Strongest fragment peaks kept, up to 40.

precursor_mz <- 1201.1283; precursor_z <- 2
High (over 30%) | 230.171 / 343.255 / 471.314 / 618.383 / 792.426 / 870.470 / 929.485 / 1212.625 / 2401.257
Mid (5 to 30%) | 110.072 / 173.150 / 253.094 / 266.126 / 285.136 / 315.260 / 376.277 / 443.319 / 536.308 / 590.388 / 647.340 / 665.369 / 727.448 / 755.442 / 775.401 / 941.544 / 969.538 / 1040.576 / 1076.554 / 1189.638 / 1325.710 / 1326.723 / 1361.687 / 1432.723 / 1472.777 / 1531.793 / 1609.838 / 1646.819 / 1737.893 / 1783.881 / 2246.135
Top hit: (tmt)-LQFHDVAGDIFHQQC(cam)K(tmt), confident
PTMs: a TMT 6/10/11-plex tag on the N-terminus, carbamidomethylation on C15 and a TMT 6/10/11-plex tag on K16
Chemical formula: C102[13C]8H167N27[15N]2O29S
Calculated mass: 2400.2414 Da
Precursor error: +0.3 ppm
Explained intensity: 95%
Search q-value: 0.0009
From protein: Glucose-6-phosphate 1-dehydrogenase (G6PD, P11413)
Location: 371-386
Taxon: Homo sapiens
Observed mass: 2400.242 Da
Order not fixed by the main ion series: G8-D9
Assignments: y1 376.28; y2 536.31; y4 792.43; y5 929.49; y6 1076.55; y7 1189.64; y9 1361.69; y10 1432.72; y11 1531.79; y12 1646.82; y13 1783.88; b1 343.26; b2 471.31; b3 618.38; b4 755.44; b5 870.47; b6 969.54; b7 1040.58; b9 1212.63; b10 1325.71; b11 1472.78; b12 1609.84; b13 1737.89; y3-NH3 647.34; y4-NH3 775.40; a1 315.26; a2 443.32; a3 590.39; a4 727.45; a6 941.54; parent 2401.26; internal-HD 253.09; internal-HQ 266.13; internal-FH 285.14; imm H 110.07; cleaved tag 230.17

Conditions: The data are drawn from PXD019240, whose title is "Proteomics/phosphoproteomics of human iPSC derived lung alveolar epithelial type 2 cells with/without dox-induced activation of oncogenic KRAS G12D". The biological material was derived from Homo sapiens. Protease for the digest: trypsin. The mass spectrometer used for acquisition was Q Exactive HF-X. Peaks come from MaxQuant's processed lists, in which most multiply charged fragments are given as 1+.